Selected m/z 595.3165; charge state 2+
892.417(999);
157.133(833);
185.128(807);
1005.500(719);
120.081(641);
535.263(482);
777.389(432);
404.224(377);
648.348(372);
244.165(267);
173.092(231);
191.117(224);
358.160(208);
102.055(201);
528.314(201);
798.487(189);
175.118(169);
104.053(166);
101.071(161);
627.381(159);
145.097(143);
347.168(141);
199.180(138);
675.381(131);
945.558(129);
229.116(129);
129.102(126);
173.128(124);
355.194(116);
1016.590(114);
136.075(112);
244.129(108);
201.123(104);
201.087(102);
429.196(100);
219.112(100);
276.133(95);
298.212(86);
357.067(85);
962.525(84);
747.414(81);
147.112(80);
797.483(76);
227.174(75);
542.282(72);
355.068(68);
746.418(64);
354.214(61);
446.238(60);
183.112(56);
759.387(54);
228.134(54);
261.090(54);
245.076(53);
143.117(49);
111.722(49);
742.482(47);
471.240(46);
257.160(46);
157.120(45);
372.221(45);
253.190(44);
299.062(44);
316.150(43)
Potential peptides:
  ALLDELMGTAR (99%)
Mods: none
Formula: C50H88N14O17S
Share of listed intensity explained: 60%
Ion assignments:
- 102.06: immonium E
- 104.05: immonium M
- 145.10: internal-TA-CO
- 157.13: a2+
- 173.09: internal-TA
- 175.12: y1+
- 185.13: b2+
- 199.18: internal-LL-CO
- 201.12: internal-LD-CO
- 227.17: internal-LL
- 229.12: internal-LD
- 245.08: internal-DE
- 298.21: b3+
- 358.16: internal-LDE
- 404.22: y4+
- 471.24: internal-LLDE
- 535.26: y5+
- 542.28: b5+
- 648.35: y6+
- 777.39: y7+
- 892.42: y8+
- 1005.50: y9+

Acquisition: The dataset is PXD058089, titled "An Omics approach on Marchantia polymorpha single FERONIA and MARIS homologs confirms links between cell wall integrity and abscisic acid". The sample under study is from Marchantia polymorpha. Sample conditions: run type: fraction series; material: thallus with rhizoids; pooled conditions: Tak-1, Tak-2, Mpfer-1, Mpmri-1; extract: strong cation exchange fractionation; fraction: SCX fraction 8. The protease used was trypsin. For these measurements the instrument was Q Exactive Plus and fragmentation was done by HCD.